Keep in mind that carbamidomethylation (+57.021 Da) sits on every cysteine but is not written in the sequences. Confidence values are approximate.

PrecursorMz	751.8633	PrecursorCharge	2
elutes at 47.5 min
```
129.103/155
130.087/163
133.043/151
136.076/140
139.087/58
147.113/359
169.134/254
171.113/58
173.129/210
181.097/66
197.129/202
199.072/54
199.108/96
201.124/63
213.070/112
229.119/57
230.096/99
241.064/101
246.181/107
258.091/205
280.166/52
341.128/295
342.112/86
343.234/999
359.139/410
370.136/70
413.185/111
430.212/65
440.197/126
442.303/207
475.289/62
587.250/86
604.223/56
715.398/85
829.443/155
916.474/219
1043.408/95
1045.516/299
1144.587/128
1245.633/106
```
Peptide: CPTVESNGSEVPVK
Certainty: firm, 99%
Mods: only the fixed ones
Formula: C62H103N17O24S
Calculated mass: 1501.7083 Da
Precursor error: +2.5 ppm
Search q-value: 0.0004
Matched peaks:
| m/z | ion |
|---|---|
| 129.103 | y1-18 |
| 130.087 | y1-17 |
| 133.043 | a1 |
| 147.113 | y1 |
| 169.134 | int(VP-28) |
| 171.113 | int(PT-28) |
| 173.129 | int(TV-28) |
| 181.097 | int(PT-18) |
| 197.129 | int(VP) |
| 199.108 | int(PT) |
| 201.124 | int(TV) |
| 229.119 | int(VE) |
| 230.096 | a2 |
| 246.181 | y2 |
| 258.091 | b2 |
| 341.128 | b3-18 |
| 343.234 | y3 |
| 359.139 | b3 |
| 440.197 | b4-18 |
| 442.303 | y4 |
| 587.250 | b5 |
| 715.398 | y7 |
| 829.443 | y8 |
| 916.474 | y9 |
| 1043.408 | b10-18 |
| 1045.516 | y10 |
| 1144.587 | y11 |
| 1245.633 | y12 |

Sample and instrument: Sample conditions: organism: Montipora capitata; material: coral tissue and skeletal matrix. The enzyme used for digestion was trypsin. Instrument: Q Exactive, HCD.